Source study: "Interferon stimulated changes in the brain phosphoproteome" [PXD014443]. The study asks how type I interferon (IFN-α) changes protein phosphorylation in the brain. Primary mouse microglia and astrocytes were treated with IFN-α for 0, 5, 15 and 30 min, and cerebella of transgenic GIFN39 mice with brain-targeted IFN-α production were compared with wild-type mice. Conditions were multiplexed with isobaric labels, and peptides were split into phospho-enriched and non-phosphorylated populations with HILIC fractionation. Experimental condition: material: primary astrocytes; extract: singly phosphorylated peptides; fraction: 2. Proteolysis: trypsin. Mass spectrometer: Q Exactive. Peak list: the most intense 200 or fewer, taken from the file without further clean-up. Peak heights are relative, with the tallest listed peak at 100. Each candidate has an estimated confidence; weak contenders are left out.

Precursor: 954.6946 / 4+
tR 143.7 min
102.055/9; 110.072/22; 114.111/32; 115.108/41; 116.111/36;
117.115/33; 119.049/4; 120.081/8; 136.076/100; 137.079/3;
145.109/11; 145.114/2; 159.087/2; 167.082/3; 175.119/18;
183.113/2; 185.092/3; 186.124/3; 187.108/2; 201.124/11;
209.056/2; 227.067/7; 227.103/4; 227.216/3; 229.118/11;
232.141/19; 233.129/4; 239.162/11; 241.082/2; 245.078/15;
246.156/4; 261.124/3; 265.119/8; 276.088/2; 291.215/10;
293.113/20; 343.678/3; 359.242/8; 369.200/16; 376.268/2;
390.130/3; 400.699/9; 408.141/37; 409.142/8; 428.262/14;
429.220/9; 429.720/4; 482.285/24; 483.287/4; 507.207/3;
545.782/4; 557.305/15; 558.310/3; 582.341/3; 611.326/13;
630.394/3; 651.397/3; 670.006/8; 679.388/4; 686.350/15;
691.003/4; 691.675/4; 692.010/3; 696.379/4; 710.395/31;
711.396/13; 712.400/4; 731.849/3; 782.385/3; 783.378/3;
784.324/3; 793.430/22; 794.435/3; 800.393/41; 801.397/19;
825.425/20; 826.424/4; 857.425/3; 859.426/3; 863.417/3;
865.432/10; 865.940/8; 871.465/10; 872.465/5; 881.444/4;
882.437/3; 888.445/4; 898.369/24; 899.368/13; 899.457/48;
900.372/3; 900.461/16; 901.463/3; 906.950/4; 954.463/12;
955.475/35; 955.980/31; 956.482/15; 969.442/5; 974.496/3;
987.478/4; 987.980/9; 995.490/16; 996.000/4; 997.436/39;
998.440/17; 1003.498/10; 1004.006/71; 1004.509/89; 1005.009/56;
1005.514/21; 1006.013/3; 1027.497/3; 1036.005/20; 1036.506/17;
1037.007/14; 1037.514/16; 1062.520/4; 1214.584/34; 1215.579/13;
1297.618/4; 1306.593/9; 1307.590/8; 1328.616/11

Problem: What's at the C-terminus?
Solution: Residue: arginine (R).

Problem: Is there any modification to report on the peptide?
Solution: Yes, it is modified: an iTRAQ 4-plex tag on the N-terminus, phosphorylation on S3, oxidation on M16 and an iTRAQ 4-plex tag on K17.

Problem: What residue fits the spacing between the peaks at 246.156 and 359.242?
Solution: The distance between the peaks is 113.086, which fits the residue mass of leucine or isoleucine (L/I), 113.084.

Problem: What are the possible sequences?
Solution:
  (itraq4)-TLS(ph)EENVYEDILDPPM(ox)K(itraq4)ENPYEDVELHGR, probability 0.99

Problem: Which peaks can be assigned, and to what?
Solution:
102.055 → Imm-E
110.072 → Imm-H
114.111 → reporter
115.108 → reporter
116.111 → reporter
117.115 → reporter
136.076 → Imm-Y
137.079 → Imm-Y iso1
145.109 → tag ion
175.119 → y1
201.124 → internal DI-CO
227.067 → internal ED-H2O
229.118 → internal DI
232.141 → y2
233.129 → y4-NH3++
245.078 → internal ED
246.156 → b1
261.124 → internal PY
265.119 → internal YE-CO
293.113 → internal YE
359.242 → b2
369.200 → y3
390.130 → internal YED-H2O
408.141 → internal YED
409.142 → internal YED iso1
428.262 → b3-H3PO4
482.285 → y4
483.287 → y4 iso1
507.207 → internal VYED
557.305 → b4-H3PO4
558.310 → b4-H3PO4 iso1
611.326 → y5
686.350 → b5-H3PO4
691.003 → y16+++
710.395 → y6
711.396 → y6 iso1
712.400 → y6 iso2
784.324 → b5
800.393 → b6-H3PO4
801.397 → b6-H3PO4 iso1
825.425 → y7
826.424 → y7 iso1
857.425 → internal PPM(ox)K(itraq4)EN
865.432 → y13++
865.940 → y13++ iso1
898.369 → b6
899.368 → b6 iso1
899.457 → b7-H3PO4
900.372 → b6 iso2
900.461 → b7-H3PO4 iso1
901.463 → b7-H3PO4 iso2
955.475 → y15-CH4SO++
955.980 → y15-CH4SO++ iso1
956.482 → y15-CH4SO++ iso2
969.442 → a7
987.478 → y15++
987.980 → y15++ iso1
997.436 → b7
998.440 → b7 iso1
1004.006 → y16-CH4SO++
1004.509 → y16-CH4SO++ iso1
1005.009 → y16-CH4SO++ iso2
1005.514 → y16-CH4SO++ iso3
1027.497 → y16-NH3++
1036.005 → y16++
1036.506 → y16++ iso1
1037.007 → y16++ iso2
1037.514 → y16++ iso3
1062.520 → b8-H3PO4
1214.584 → y10
1215.579 → y10 iso1
1306.593 → b10-H3PO4
1307.590 → b10-H3PO4 iso1
1328.616 → y11

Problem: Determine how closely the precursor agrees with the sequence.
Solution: Calculated m/z 954.6955 implies an error of -0.9 ppm.

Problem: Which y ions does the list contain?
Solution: y1, y2, y3, y4, y5, y6, y7, y10, y11, y13, y15 and y16.

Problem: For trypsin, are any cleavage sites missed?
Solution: Number missed: 1, directly after K17.

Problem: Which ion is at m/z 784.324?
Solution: The peak at m/z 784.324 belongs to b5, i.e. the first 5 residues (TLSEE), charge 1+.